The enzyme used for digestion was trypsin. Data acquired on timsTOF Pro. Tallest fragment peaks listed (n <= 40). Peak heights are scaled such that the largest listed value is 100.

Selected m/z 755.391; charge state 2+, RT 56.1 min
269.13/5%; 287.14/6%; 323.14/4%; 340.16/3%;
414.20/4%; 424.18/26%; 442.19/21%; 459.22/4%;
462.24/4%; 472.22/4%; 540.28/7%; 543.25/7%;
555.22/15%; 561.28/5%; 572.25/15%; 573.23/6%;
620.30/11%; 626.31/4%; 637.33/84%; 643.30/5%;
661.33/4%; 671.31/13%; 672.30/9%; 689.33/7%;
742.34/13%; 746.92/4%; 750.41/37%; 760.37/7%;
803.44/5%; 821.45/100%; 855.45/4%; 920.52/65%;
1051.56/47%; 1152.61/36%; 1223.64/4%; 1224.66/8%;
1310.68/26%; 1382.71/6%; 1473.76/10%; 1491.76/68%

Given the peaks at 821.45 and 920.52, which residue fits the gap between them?
The spacing of 99.07 matches valine (V), whose residue mass is 99.07.

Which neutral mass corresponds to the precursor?
The neutral mass is 1508.767 Da, from (m/z − 1.00728) × 2.

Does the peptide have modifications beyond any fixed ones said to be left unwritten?
No modifications to list.

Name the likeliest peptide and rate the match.
QASATMVALPYTTR, probability 99%

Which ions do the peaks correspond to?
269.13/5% b3-H2O; 287.14/6% ?; 323.14/4% ?; 340.16/3% b4-H2O;
414.20/4% ?; 424.18/26% ?; 442.19/21% b5-NH3; 459.22/4% b5;
462.24/4% ?; 472.22/4% ?; 540.28/7% y4; 543.25/7% ?;
555.22/15% ?; 561.28/5% ?; 572.25/15% b6-H2O; 573.23/6% b6-NH3;
620.30/11% y5-NH3; 626.31/4% ?; 637.33/84% y5; 643.30/5% ?;
661.33/4% a7; 671.31/13% b7-H2O; 672.30/9% b7-NH3; 689.33/7% b7;
742.34/13% ?; 746.92/4% ?; 750.41/37% y6; 760.37/7% b8;
803.44/5% y7-H2O; 821.45/100% y7; 855.45/4% ?; 920.52/65% y8;
1051.56/47% y9; 1152.61/36% y10; 1223.64/4% y11; 1224.66/8% ?;
1310.68/26% y12; 1382.71/6% ?; 1473.76/10% ?; 1491.76/68% ?